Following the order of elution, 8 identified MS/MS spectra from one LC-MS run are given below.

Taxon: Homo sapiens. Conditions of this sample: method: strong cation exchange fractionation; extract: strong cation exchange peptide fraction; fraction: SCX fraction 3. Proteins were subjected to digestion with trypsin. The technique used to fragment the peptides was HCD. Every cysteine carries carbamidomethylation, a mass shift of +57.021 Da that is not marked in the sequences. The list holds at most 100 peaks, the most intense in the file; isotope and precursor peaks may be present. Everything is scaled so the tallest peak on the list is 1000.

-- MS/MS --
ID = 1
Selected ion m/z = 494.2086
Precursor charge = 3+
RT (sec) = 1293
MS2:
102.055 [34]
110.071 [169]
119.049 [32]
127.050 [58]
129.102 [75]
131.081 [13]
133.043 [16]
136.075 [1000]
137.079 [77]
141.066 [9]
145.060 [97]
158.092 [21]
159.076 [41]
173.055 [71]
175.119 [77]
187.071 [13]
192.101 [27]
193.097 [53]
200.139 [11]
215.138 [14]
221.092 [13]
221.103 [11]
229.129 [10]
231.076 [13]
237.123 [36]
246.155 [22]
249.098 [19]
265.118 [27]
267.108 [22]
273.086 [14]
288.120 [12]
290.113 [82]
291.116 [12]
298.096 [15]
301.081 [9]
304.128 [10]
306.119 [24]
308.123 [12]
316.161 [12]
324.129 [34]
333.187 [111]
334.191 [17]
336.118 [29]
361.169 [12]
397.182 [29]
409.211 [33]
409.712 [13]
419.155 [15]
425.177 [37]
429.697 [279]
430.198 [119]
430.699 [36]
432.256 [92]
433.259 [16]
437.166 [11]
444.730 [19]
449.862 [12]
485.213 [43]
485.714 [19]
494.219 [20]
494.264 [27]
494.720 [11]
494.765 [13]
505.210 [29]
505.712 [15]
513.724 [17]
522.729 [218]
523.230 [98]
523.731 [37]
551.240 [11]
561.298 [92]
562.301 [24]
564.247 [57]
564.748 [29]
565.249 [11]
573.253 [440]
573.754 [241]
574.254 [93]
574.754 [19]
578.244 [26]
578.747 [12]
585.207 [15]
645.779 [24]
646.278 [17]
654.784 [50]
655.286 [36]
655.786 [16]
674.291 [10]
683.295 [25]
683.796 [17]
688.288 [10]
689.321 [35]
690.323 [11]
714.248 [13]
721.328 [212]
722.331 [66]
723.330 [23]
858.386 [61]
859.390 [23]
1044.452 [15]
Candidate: DGYTGEHCEVSAR (confident)
Explained intensity: 87%
Protein's organism: Homo sapiens
Fragment matches: 102.055: imm E | 110.071: imm H | 131.081: int TG-CO | 133.043: imm C(cam) | 136.075: imm Y | 137.079: imm Y iso1 | 141.066: int TG-H2O | 145.060: a2 | 158.092: y1-NH3 | 159.076: int TG | 173.055: b2 | 175.119: y1 | 187.071: int GE | 193.097: int GY-CO | 221.092: int GY | 229.129: y2-NH3 | 237.123: int YT-CO | 246.155: y2 | 249.098: int EH-H2O | 265.118: int YT | 267.108: int EH | 288.120: int TGE | 298.096: int HC | 306.119: int GEH-H2O | 308.123: a3 | 316.161: y3-NH3 | 324.129: int GEH | 333.187: y3 | 334.191: y3 iso1 | 336.118: b3 | 361.169: y6^2 | 419.155: b4-H2O | 425.177: int TGEH | 429.697: y7^2 | 430.198: y7^2 iso1 | 430.699: y7^2 iso2 | 432.256: y4 | 433.259: y4 iso1 | 437.166: b4 | 485.213: y8-H2O^2 | 485.714: y8-H2O^2 iso1 | 513.724: y9-H2O^2 | 522.729: y9^2 | 523.230: y9^2 iso1 | 523.731: y9^2 iso2 | 561.298: y5 | 562.301: y5 iso1 | 564.247: y10-H2O^2 | 564.748: y10-H2O^2 iso1 | 565.249: y10-H2O^2 iso2 | 573.253: y10^2 | 573.754: y10^2 iso1 | 574.254: y10^2 iso2 | 574.754: y10^2 iso3 | 645.779: y11-H2O^2 | 646.278: y11-H2O^2 iso1 | 654.784: y11^2 | 655.286: y11^2 iso1 | 655.786: y11^2 iso2 | 674.291: y12-H2O^2 | 683.295: y12^2 | 683.796: y12^2 iso1 | 721.328: y6 | 722.331: y6 iso1 | 723.330: y6 iso2 | 858.386: y7 | 859.390: y7 iso1 | 1044.452: y9

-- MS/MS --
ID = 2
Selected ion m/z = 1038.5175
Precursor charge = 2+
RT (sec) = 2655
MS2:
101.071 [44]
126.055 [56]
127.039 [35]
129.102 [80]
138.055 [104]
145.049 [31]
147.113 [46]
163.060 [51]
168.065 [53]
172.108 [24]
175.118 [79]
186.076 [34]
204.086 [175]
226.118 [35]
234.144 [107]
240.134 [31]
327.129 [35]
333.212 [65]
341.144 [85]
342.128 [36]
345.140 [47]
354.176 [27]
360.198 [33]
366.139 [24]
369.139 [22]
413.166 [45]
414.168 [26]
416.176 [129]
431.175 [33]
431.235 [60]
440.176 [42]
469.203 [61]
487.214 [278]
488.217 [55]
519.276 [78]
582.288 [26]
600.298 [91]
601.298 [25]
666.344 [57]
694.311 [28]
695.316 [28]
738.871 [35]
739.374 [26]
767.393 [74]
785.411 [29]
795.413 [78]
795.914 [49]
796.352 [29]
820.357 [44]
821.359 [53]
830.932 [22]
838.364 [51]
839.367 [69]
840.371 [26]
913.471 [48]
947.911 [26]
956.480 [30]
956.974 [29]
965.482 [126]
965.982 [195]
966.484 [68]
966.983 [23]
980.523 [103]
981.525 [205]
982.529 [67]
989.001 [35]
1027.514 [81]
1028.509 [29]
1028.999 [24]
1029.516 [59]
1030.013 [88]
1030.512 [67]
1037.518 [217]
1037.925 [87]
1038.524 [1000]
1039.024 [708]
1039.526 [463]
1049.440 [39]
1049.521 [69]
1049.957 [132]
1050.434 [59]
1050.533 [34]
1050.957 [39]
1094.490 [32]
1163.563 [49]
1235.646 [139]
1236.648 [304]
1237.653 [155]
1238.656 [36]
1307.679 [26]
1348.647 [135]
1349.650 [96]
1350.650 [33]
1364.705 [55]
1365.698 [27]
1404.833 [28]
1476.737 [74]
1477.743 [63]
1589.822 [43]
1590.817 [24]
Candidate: DTQAAIKGQNPNATFGEVSK (confident)
Explained intensity: 55%
Fragment matches: 101.071: imm Q | 129.102: y1-H2O | 147.113: y1 | 234.144: y2 | 327.129: b3-H2O | 333.212: y3 | 345.140: b3 | 416.176: b4 | 469.203: b5-H2O | 487.214: b5 | 488.217: b5 iso1 | 519.276: y5 | 582.288: y11^2 | 600.298: b6 | 601.298: b6 iso1 | 666.344: y6 | 738.871: y14^2 | 739.374: y14^2 iso1 | 767.393: y7 | 785.411: b8 | 795.413: y15^2 | 795.914: y15^2 iso1 | 830.932: y16^2 | 913.471: b9 | 1027.514: b10 | 1028.509: b10 iso1 | 1029.516: parent-H2O^2 | 1030.013: parent-NH3^2 | 1030.512: parent-NH3^2 iso1 | 1038.524: parent^2 | 1039.024: parent^2 iso1 | 1039.526: parent^2 iso2 | 1049.521: y10 | 1050.533: y10 iso1 | 1163.563: y11 | 1348.647: y13 | 1349.650: y13 iso1 | 1350.650: y13 iso2 | 1476.737: y14 | 1477.743: y14 iso1 | 1589.822: y15 | 1590.817: y15 iso1

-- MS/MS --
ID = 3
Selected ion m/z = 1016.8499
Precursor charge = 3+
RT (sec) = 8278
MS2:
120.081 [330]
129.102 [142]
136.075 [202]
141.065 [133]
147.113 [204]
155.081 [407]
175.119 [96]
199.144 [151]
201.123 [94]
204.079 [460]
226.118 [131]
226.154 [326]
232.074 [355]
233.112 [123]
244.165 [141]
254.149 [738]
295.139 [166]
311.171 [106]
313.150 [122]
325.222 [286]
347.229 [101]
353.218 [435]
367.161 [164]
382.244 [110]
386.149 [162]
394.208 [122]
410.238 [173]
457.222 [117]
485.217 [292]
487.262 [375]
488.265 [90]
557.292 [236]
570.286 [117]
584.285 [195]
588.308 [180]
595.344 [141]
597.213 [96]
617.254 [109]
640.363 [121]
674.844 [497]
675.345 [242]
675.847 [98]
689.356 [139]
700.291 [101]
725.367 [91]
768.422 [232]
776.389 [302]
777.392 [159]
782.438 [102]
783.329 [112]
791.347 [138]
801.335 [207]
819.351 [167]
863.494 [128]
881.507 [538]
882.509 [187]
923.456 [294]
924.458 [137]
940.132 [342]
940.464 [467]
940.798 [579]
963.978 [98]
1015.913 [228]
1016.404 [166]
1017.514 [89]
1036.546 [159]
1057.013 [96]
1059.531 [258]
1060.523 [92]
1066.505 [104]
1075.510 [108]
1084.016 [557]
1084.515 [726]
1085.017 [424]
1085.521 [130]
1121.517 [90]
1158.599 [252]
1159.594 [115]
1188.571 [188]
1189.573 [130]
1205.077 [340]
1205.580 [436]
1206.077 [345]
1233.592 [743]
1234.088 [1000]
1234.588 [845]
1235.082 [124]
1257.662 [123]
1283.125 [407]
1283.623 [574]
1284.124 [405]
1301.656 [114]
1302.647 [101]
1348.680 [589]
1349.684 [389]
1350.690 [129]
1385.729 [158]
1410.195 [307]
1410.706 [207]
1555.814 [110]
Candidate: VVLGDGVQLPPGDYSTTPGGTLFSTTPGGTR at M+1 (probable)
Explained intensity: 33%
Protein's organism: Homo sapiens
Fragment matches: 120.081: imm F | 136.075: imm Y | 175.119: y1 | 199.144: b2 | 313.150: int TPGG | 367.161: int PPGD | 487.262: y5 | 488.265: y5 iso1 | 588.308: y6 | 617.254: int PPGDYS | 640.363: b7 | 674.844: y14^2 | 675.345: y14^2 iso1 | 675.847: y14^2 iso2 | 689.356: y7 | 725.367: y15^2 | 768.422: b8 | 776.389: y8 | 777.392: y8 iso1 | 863.494: b9-H2O | 881.507: b9 | 882.509: b9 iso1 | 923.456: y9 | 924.458: y9 iso1 | 1036.546: y10 | 1075.510: y22-NH3^2 | 1084.016: y22^2 | 1084.515: y22^2 iso1 | 1085.017: y22^2 iso2 | 1085.521: y22^2 iso3 | 1348.680: y14 | 1349.684: y14 iso1 | 1350.690: y14 iso2

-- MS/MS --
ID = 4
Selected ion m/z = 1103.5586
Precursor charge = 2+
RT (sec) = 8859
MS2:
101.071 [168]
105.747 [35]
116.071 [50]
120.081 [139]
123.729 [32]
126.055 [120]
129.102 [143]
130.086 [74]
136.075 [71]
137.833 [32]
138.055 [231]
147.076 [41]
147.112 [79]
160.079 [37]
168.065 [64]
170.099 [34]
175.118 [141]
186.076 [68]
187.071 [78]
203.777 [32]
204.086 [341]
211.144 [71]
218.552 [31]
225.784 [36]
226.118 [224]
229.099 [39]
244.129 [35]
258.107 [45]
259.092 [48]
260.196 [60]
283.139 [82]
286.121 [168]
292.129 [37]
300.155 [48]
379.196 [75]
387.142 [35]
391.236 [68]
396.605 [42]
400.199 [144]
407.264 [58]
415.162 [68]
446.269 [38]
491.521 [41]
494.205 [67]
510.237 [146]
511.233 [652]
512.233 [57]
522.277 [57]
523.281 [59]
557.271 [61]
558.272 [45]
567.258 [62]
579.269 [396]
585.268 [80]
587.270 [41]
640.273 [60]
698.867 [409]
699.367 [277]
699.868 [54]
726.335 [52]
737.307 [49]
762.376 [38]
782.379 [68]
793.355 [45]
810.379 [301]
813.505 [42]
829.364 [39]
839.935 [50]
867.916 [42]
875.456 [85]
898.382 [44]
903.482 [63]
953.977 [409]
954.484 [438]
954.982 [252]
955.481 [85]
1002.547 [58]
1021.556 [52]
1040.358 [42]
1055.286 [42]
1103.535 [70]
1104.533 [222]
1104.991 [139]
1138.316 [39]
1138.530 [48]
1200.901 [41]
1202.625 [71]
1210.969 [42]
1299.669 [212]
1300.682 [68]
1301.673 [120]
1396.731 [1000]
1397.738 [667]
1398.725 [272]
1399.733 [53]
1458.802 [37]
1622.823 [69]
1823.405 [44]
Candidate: EGLPMGPQPPPEANGVIMMLK (confident)
Explained intensity: 57%
Protein's organism: Homo sapiens
Fragment matches: 101.071: imm Q | 129.102: y1-H2O | 130.086: y1-NH3 | 147.112: y1 | 187.071: b2 | 260.196: y2 | 283.139: int GPQ | 286.121: int PMG | 300.155: b3 | 379.196: b4-H2O | 391.236: y3 | 510.237: b5-H2O | 511.233: int PMGPQ | 512.233: int PMGPQ iso1 | 522.277: y4 | 557.271: a6 | 558.272: a6 iso1 | 567.258: b6-H2O | 585.268: b6 | 698.867: y13^2 | 699.367: y13^2 iso1 | 699.868: y13^2 iso2 | 782.379: a8 | 793.355: b8-NH3 | 810.379: b8 | 839.935: y16^2 | 953.977: y18^2 | 954.484: y18^2 iso1 | 954.982: y18^2 iso2 | 955.481: y18^2 iso3 | 1202.625: y11 | 1299.669: y12 | 1300.682: y12 iso1 | 1396.731: y13 | 1397.738: y13 iso1

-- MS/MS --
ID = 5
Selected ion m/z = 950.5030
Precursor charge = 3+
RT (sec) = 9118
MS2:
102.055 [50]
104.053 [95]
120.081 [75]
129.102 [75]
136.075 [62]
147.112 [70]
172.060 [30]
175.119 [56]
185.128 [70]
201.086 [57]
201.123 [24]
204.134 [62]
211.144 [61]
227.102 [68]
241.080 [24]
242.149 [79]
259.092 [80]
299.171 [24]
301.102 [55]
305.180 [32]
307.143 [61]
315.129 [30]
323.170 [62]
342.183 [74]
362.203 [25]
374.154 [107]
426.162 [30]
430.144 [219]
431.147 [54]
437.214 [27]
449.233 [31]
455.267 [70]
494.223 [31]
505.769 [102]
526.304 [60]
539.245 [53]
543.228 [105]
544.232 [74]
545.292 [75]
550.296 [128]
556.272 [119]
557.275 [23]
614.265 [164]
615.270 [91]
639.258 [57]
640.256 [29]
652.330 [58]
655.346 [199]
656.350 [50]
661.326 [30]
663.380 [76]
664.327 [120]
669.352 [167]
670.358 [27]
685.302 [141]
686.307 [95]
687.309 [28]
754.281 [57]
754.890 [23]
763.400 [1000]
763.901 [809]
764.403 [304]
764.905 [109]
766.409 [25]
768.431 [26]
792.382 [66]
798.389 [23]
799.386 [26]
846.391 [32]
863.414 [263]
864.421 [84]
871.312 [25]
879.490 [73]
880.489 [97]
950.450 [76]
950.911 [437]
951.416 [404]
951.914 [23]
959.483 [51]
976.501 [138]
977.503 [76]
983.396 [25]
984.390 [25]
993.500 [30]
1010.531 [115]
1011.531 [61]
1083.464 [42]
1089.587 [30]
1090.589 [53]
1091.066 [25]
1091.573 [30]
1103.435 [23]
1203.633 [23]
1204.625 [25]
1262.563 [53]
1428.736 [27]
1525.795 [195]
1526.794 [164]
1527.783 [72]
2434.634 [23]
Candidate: IQENALPLMLAEPPQNLIAQSQSGTGK at M+1 (probable)
Explained intensity: 65%
Protein's organism: Homo sapiens
Fragment matches: 102.055: imm E | 104.053: imm M | 129.102: y1-H2O | 147.112: y1 | 185.128: int AL | 201.086: int AE | 204.134: y2 | 211.144: int LP | 227.102: int EP | 242.149: b2 | 299.171: int NAL | 305.180: y3 | 315.129: int ENA | 323.170: int PPQ | 342.183: int PLM | 362.203: y4 | 437.214: int PPQN | 449.233: y5 | 455.267: int LPLM | 526.304: int PLMLA | 539.245: b5-NH3 | 545.292: y11^2 | 550.296: int PPQNL | 556.272: b5 | 557.275: b5 iso1 | 652.330: b6-NH3 | 655.346: int PLMLAE | 656.350: int PLMLAE iso1 | 663.380: int PPQNLI | 664.327: y7 | 669.352: b6 | 670.358: b6 iso1 | 754.890: y15-NH3^2 | 763.400: y15^2 | 763.901: y15^2 iso1 | 764.403: y15^2 iso2 | 764.905: y15^2 iso3 | 766.409: b7 | 792.382: y8 | 846.391: y9-NH3 | 863.414: y9 | 864.421: y9 iso1 | 879.490: b8 | 880.489: b8 iso1 | 959.483: y10-NH3 | 976.501: y10 | 977.503: y10 iso1 | 993.500: b9-NH3 | 1010.531: b9 | 1011.531: b9 iso1 | 1089.587: y11 | 1090.589: y11 iso1 | 1203.633: y12 | 1428.736: y14 | 1525.795: y15 | 1526.794: y15 iso1

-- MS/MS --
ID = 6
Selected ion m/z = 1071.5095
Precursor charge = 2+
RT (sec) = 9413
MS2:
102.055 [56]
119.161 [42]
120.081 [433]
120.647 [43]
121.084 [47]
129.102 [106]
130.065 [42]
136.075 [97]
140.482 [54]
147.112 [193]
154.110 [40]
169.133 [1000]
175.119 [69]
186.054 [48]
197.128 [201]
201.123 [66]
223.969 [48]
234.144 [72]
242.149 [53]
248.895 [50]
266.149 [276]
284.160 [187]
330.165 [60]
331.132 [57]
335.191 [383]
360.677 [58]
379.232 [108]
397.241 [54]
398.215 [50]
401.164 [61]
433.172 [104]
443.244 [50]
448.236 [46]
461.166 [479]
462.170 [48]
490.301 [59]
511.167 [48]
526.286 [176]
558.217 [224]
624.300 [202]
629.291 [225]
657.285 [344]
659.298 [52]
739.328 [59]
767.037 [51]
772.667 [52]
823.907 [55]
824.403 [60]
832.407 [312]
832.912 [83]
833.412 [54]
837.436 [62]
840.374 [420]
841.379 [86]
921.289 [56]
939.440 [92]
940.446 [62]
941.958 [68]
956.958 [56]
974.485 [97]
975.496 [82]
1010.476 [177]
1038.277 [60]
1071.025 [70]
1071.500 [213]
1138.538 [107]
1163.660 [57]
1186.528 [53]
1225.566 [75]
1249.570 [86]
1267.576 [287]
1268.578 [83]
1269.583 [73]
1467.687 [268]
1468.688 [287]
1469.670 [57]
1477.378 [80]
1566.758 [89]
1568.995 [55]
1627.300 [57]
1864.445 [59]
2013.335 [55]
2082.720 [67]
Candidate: QDSFPVSLEQAVTDSAMTSK at M+1 (probable)
Explained intensity: 71%
Protein's organism: Homo sapiens
Fragment matches: 102.055: imm E | 120.081: imm F | 121.084: imm F iso1 | 129.102: y1-H2O | 147.112: y1 | 169.133: int PV-CO | 197.128: int PV | 201.123: int SL | 234.144: y2 | 266.149: int PVS-H2O | 284.160: int PVS | 330.165: int SLE | 335.191: y3 | 397.241: int PVSL | 461.166: b4-NH3 | 462.170: b4-NH3 iso1 | 526.286: int PVSLE | 558.217: b5-NH3 | 624.300: y6 | 657.285: b6-NH3 | 739.328: y7 | 823.907: y16-NH3^2 | 824.403: y16-NH3^2 iso1 | 832.407: y16^2 | 832.912: y16^2 iso1 | 833.412: y16^2 iso2 | 840.374: y8 | 841.379: y8 iso1 | 939.440: y9 | 940.446: y9 iso1 | 1010.476: y10 | 1138.538: y11 | 1249.570: y12-H2O | 1267.576: y12 | 1268.578: y12 iso1 | 1269.583: y12 iso2 | 1467.687: y14 | 1468.688: y14 iso1 | 1566.758: y15

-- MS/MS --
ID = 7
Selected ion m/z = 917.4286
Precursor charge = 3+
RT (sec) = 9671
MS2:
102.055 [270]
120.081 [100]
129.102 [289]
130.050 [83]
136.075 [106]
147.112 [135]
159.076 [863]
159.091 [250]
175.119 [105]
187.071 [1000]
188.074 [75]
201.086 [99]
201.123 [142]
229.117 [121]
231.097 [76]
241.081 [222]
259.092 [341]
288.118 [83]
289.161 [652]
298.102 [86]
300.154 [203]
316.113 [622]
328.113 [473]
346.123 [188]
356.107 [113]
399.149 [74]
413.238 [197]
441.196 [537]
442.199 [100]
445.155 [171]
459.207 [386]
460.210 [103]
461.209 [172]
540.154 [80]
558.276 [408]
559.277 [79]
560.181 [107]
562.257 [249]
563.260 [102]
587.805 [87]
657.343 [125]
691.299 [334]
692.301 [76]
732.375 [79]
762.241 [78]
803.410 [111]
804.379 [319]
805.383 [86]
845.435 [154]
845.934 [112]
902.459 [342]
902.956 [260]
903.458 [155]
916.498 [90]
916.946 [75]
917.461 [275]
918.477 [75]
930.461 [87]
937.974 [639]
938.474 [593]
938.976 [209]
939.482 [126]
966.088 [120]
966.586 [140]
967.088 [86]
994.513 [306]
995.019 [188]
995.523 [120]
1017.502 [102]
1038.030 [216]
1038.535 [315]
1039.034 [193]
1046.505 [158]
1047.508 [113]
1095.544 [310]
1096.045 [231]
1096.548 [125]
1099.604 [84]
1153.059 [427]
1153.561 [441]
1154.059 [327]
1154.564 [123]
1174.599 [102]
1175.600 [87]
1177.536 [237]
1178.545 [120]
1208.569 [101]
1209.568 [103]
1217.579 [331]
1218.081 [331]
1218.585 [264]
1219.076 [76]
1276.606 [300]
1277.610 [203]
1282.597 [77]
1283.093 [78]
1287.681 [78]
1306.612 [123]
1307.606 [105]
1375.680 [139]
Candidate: DAEEDDSLANSSDLLKELLETGDNR at M+1 (probable)
Explained intensity: 67%
Protein's organism: Homo sapiens
Fragment matches: 102.055: imm E | 159.076: a2 | 175.119: y1 | 187.071: b2 | 188.074: b2 iso1 | 201.086: int AE | 201.123: int SL | 229.117: int DL | 231.097: int ET | 241.081: int EE-H2O | 259.092: int EE | 288.118: a3 | 289.161: y2 | 298.102: b3-H2O | 316.113: b3 | 445.155: b4 | 461.209: y4 | 560.181: b5 | 562.257: y5 | 563.260: y5 iso1 | 587.805: y10^2 | 691.299: y6 | 692.301: y6 iso1 | 762.241: b7 | 804.379: y7 | 805.383: y7 iso1 | 845.435: y15^2 | 845.934: y15^2 iso1 | 902.459: y16^2 | 902.956: y16^2 iso1 | 903.458: y16^2 iso2 | 937.974: y17^2 | 938.474: y17^2 iso1 | 938.976: y17^2 iso2 | 939.482: y17^2 iso3 | 994.513: y18^2 | 995.019: y18^2 iso1 | 995.523: y18^2 iso2 | 1038.030: y19^2 | 1038.535: y19^2 iso1 | 1039.034: y19^2 iso2 | 1046.505: y9 | 1047.508: y9 iso1 | 1095.544: y20^2 | 1096.045: y20^2 iso1 | 1096.548: y20^2 iso2 | 1153.059: y21^2 | 1153.561: y21^2 iso1 | 1154.059: y21^2 iso2 | 1154.564: y21^2 iso3 | 1174.599: y10 | 1175.600: y10 iso1 | 1208.569: y22-H2O^2 | 1217.579: y22^2 | 1218.081: y22^2 iso1 | 1218.585: y22^2 iso2 | 1287.681: y11

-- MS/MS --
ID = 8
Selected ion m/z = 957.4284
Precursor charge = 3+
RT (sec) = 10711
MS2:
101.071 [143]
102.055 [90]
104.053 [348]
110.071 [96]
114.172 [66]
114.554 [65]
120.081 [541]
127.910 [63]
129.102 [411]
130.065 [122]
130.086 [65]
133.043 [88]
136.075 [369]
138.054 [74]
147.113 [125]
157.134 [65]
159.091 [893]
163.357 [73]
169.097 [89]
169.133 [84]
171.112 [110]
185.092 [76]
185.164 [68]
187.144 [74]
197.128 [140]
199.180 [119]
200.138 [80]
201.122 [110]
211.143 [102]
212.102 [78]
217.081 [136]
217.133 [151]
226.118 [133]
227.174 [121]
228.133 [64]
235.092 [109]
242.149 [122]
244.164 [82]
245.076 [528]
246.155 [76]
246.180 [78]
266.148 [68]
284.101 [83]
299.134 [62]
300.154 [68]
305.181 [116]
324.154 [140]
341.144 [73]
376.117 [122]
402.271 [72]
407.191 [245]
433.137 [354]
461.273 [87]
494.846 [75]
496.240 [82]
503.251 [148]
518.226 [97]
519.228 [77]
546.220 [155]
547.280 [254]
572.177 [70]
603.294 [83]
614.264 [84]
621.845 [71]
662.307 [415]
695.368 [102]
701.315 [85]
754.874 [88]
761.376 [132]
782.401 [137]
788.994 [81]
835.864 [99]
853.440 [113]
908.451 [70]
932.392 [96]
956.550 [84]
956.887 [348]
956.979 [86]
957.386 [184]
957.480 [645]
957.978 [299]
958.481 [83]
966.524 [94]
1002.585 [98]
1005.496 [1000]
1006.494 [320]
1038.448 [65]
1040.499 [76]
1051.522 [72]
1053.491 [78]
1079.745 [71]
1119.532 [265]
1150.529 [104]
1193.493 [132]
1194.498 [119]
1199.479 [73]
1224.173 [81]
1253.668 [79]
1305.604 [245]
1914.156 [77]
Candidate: DEMGLSSDPNFMLQWNPFVDGANTGK (confident)
Explained intensity: 47%
Protein's organism: Homo sapiens
Fragment matches: 101.071: imm Q | 102.055: imm E | 104.053: imm M | 120.081: imm F | 129.102: y1-H2O | 130.086: y1-NH3 | 147.113: y1 | 159.091: imm W | 171.112: int GL | 201.122: int LS | 212.102: int PN | 217.081: a2 | 242.149: int LQ | 245.076: b2 | 305.181: y3 | 376.117: b3 | 433.137: b4 | 503.251: y10^2 | 518.226: a5 | 546.220: b5 | 547.280: y6 | 603.294: int PNFML | 662.307: y7 | 761.376: y8 | 908.451: y9 | 1005.496: y10 | 1006.494: y10 iso1 | 1119.532: y11